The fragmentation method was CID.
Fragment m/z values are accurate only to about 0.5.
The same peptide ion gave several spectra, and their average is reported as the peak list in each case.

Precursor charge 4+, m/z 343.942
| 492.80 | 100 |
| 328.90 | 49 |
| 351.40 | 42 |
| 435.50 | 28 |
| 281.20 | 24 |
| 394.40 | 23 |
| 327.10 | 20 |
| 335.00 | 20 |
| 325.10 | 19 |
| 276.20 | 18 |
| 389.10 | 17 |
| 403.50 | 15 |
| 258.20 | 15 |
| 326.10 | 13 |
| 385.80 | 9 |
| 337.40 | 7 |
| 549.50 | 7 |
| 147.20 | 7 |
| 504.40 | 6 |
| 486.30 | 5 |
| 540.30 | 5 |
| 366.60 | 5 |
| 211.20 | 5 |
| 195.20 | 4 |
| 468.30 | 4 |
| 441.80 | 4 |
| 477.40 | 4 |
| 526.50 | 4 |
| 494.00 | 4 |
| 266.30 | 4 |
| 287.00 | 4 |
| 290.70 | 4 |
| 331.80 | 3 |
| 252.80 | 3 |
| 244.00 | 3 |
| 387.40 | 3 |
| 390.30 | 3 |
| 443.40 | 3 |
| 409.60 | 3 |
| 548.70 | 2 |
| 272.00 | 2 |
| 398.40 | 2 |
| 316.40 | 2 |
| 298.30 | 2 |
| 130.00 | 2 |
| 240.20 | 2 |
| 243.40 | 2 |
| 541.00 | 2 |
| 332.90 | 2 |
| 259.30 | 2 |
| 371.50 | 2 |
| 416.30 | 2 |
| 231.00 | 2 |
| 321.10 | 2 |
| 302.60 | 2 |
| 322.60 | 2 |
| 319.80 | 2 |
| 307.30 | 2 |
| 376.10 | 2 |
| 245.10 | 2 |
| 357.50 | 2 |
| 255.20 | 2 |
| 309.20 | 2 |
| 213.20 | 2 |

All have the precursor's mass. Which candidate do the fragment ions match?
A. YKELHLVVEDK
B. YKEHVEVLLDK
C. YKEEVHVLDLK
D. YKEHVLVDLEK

Best fit: D
Looking at matched b and y ions, we get 8 for A, 9 for B, 9 for C and 18 for D.

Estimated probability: 99%
Peak labels: y1 (147.20), y2-18 (258.20), y2 (276.20), b8^3 or b5^2 (328.90), b6^2 (385.80), y3 (389.10), y3 isotope (390.30), b7^2 (435.50), b8^2 (492.80), y4 (504.40)